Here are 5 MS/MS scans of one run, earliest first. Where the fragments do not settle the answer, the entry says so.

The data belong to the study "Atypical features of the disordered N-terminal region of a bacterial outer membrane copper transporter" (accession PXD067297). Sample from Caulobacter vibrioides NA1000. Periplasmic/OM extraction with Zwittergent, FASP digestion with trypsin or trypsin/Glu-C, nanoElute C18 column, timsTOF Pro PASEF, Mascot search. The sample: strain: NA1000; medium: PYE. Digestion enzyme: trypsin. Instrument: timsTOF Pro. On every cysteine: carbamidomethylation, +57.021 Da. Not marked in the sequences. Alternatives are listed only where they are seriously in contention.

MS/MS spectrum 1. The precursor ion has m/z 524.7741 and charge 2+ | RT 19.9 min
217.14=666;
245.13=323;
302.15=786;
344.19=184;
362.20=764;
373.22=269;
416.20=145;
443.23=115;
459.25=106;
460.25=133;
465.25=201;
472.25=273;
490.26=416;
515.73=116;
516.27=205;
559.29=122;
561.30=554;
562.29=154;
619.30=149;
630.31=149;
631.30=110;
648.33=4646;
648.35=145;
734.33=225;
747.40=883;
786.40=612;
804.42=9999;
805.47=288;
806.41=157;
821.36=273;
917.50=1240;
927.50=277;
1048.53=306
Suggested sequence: MIGVSAQQSK, probability 99%
Interpreted peaks: 217.14: a2, 245.13: b2, 302.15: b3, 344.19: y3-H2O, 362.20: y3, 459.25: y9++, 472.25: y4-H2O, 490.26: y4, 516.27: prec-NH3++, 559.29: b6, 561.30: y5, 630.31: y6-H2O, 631.30: y6-NH3, 648.33: y6, 747.40: y7, 786.40: y8-H2O, 804.42: y8, 917.50: y9

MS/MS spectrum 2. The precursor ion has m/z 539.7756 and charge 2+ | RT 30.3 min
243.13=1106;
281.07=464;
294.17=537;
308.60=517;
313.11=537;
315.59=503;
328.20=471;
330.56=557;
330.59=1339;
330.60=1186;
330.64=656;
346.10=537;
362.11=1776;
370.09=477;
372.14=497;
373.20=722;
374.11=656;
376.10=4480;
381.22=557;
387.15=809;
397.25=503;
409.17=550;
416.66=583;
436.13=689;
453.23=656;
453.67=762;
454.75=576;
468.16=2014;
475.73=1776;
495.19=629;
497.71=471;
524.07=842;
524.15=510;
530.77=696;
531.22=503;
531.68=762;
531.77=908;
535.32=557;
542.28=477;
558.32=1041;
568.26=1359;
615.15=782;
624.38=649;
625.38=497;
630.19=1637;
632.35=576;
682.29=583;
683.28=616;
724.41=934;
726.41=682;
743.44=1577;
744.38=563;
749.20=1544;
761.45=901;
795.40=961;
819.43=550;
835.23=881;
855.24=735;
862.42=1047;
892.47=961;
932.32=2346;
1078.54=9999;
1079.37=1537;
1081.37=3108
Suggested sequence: DAMHINLHK, probability 75%; else none of these, probability 25%
Interpreted peaks: 381.22: y6++, 397.25: y3, 530.77: prec-H2O++, 568.26: b5, 624.38: y5, 682.29: b6, 761.45: y6, 892.47: y7, 1078.54: prec

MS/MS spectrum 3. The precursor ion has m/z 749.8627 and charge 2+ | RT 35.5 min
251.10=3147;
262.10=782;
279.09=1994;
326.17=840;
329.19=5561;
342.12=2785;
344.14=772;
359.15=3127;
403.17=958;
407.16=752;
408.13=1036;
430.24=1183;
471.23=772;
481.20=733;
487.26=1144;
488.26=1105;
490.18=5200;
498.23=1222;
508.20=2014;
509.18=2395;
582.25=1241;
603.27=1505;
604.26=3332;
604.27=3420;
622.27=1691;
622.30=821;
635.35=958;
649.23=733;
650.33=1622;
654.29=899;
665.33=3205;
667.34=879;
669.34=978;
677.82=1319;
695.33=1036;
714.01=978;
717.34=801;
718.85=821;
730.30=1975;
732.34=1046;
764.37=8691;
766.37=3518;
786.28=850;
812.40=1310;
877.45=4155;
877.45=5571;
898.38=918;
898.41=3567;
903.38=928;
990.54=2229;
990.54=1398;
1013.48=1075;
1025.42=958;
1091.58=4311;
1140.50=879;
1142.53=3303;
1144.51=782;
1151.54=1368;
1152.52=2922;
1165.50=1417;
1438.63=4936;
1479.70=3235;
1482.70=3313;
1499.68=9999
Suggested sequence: DYQ[Deamidated]TILNYGTPGR, probability 55%; else DYQTILNYGTPGR with an M+1 precursor, probability 45%
Interpreted peaks (top candidate): 251.10: a2, 279.09: b2, 329.19: y3, 408.13: b3, 430.24: y4, 487.26: y5, 509.18: b4, 604.26: b5-H2O, 622.27: b5, 650.33: y6, 717.34: b6-H2O, 764.37: y7, 877.45: y8, 990.54: y9, 1091.58: y10, 1152.52: b10-H2O

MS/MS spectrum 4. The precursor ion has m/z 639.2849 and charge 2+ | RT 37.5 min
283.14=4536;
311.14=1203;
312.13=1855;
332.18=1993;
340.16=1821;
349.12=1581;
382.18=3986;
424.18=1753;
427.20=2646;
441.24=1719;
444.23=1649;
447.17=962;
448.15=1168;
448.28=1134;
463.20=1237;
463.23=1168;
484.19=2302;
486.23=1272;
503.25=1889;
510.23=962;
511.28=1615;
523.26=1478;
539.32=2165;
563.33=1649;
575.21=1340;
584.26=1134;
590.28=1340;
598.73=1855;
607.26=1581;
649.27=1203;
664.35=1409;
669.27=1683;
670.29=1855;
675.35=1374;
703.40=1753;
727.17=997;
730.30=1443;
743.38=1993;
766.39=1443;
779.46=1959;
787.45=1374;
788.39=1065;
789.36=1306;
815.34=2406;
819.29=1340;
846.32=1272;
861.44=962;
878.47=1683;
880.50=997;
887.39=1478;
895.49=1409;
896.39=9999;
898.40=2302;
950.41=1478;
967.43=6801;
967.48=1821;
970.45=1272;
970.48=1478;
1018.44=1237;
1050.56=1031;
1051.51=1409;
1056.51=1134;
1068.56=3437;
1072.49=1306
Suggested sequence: FYAMDFAAADR, probability 25%; else none of these, probability 75%
Interpreted peaks: 283.14: a2, 311.14: b2, 382.18: b3, 486.23: y5-NH3, 503.25: y5, 896.39: y8, 950.41: y9-NH3, 967.43: y9

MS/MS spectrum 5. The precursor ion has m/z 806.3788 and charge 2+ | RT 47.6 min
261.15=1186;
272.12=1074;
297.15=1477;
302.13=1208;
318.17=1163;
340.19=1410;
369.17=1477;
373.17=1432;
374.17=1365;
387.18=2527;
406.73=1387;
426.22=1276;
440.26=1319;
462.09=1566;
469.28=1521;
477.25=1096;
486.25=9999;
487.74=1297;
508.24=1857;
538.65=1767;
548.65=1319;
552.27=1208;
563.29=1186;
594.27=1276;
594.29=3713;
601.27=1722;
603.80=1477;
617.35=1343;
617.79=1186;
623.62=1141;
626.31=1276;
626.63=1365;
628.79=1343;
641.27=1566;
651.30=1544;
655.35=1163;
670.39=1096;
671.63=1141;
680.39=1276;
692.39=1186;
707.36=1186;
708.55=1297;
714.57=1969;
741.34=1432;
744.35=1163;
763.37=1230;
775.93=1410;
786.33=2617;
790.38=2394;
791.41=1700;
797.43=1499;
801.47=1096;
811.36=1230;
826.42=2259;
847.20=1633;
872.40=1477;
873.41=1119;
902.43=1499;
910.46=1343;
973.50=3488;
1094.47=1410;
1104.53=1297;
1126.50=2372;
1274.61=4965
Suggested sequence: VGDTLPAATFMTSTAE, probability 75%; else none of these, probability 25%
Interpreted peaks: 272.12: b3, 302.13: y3-H2O, 373.17: b4, 387.18: int. GDTL, 486.25: b5, 707.36: b8-H2O, 786.33: y7, 826.42: b9, 973.50: b10, 1104.53: b11, 1126.50: y11, 1274.61: b13-H2O